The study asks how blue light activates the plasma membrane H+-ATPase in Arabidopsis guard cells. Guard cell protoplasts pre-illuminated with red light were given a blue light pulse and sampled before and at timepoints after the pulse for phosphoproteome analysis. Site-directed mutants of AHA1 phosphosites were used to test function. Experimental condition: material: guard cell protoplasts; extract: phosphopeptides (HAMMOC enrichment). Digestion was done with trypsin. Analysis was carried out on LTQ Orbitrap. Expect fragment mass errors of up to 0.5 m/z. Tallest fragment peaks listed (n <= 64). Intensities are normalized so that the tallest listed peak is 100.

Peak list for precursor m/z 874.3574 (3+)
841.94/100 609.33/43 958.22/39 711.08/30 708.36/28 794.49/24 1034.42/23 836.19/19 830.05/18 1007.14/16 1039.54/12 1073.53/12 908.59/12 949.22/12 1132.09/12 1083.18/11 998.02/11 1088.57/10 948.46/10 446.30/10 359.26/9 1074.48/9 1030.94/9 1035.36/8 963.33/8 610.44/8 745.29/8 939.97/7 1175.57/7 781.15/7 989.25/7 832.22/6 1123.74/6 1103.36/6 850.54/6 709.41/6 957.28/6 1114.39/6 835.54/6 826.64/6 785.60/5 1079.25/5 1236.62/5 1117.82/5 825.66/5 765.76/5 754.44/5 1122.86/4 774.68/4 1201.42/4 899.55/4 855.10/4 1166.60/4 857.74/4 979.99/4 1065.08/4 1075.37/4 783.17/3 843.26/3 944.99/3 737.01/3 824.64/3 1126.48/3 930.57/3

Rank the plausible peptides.
DKSDDDSSLAS[+79.9663]PSYDSYVYSSPR
How sure: 90%
Could also be: n/a

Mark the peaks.
* 359.26 = y3
* 446.30 = y4
* 609.33 = y5
* 708.36 = y6
* 1073.53 = y9
* 1236.62 = y10
* 711.08 = y12++
* 794.49 = y13++
* 830.05 = y14++
* 1030.94 = y18++
* 836.19 = y22+++
* 963.33 = b9
* 1034.42 = b10
* 1201.42 = b11
* 1007.14 = b18++
* 1132.09 = b20++
* 745.29 = b7-H2O
* 908.59 = b17-H3PO4++
* 948.46 = b17-H2O++
* 958.22 = b18-H3PO4++
* 998.02 = b18-H2O++
* 1083.18 = b20-H3PO4++
* 1126.48 = b21-H3PO4++
* 1039.54 = b19-H3PO4++ or y19-H3PO4++
* 1088.57 = y19++ or b19++
* 841.94 = precursor-H3PO4+++
* 610.44 = y5 isotope
* 709.41 = y6 isotope
* 1035.36 = b10 isotope
* 1074.48 = y9 isotope

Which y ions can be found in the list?
y3, y4, y5, y6, y9, y10, y12, y13, y14, y18 and y22.